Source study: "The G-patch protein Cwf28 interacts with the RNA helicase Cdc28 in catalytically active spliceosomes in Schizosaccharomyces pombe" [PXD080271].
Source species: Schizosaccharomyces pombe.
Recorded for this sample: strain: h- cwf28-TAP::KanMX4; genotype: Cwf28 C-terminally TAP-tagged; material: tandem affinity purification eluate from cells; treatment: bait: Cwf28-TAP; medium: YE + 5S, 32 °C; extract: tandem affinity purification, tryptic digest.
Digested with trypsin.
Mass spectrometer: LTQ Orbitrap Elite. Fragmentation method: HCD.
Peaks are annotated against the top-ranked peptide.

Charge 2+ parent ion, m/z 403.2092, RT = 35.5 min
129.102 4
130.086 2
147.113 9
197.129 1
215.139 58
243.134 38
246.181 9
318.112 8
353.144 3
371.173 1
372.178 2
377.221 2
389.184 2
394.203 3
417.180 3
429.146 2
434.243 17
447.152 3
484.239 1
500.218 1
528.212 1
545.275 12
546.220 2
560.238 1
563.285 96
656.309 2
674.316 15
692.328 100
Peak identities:
692.33  y6
563.29  y5
215.14  a2
243.13  b2
434.24  y4
674.32  y6-H2O
545.28  y5-H2O
147.11  y1
246.18  y2
318.11  internal-EGM
129.10  y1-H2O
447.15  internal-EEGM
394.20  parent-H2O++
417.18  internal-EGMV
130.09  y1-NH3
372.18  b3
377.22  y3
560.24  b5
ID: LEEGMVK, near certain, 99%
PTMs: none
Elemental formula: C34H60N8O12S
Error: -1.6 ppm
Matched intensity: 96%
Backbone bonds with an ion: 6 of 6
Order taken from the database: none